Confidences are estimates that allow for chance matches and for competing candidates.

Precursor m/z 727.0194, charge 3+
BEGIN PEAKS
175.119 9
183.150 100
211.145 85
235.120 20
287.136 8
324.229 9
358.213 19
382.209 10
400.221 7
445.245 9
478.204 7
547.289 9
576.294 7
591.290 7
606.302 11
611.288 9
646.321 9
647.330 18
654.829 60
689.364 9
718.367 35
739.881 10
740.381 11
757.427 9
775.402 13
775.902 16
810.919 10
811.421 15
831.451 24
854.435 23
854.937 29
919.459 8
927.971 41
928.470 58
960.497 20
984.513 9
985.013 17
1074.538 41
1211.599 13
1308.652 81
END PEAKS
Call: no confident match

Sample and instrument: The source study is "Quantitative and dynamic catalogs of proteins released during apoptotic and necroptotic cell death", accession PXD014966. The sample is from Homo sapiens. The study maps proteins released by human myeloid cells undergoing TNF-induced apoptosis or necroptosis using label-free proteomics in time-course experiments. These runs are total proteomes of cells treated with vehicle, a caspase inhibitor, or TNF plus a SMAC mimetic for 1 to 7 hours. Recorded for this sample: time: 1 h; method: label-free. The digest was prepared with trypsin. The fragments were produced by HCD.